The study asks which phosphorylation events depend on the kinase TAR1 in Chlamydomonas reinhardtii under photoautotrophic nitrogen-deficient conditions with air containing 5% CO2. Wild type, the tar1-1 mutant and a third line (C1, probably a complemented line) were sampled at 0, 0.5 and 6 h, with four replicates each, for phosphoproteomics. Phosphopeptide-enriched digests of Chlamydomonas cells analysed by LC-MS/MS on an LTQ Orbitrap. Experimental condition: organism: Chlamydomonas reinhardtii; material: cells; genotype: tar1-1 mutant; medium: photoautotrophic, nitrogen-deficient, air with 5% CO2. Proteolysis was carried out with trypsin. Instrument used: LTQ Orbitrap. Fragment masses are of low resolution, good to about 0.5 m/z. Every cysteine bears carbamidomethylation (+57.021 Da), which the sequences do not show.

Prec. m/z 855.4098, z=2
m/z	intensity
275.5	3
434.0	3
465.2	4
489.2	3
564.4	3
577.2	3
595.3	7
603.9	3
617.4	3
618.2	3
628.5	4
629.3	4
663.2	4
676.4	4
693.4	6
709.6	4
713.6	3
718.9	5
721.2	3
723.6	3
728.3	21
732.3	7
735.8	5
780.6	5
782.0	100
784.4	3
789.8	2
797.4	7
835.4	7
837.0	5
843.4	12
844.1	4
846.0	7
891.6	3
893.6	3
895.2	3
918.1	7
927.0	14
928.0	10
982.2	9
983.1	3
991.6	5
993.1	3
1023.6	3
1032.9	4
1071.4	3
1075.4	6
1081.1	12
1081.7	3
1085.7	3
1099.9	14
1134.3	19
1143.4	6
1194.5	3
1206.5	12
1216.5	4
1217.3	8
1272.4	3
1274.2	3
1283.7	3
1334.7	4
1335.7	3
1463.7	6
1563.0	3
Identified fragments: 617.4: y5; 982.2: y8; 1081.1: y9; 629.3: b6; 728.3: b7; 1206.5: b11; 1334.7: b12; 1463.7: b13; 797.4: b8-H2O; 1075.4: b10-H2O; 983.1: y8 isotope; 1335.7: b12 isotope
Match: VLSEAEVSDYLQEVE
Conf.: 99%
Runners-up: nothing close
Monoisotopic mass: 1708.8043 Da
Precursor error: +0.4 ppm
Share of listed intensity explained: 20%
Cleavages seen: 6 of 14
Precursor neutral mass: 1708.805 Da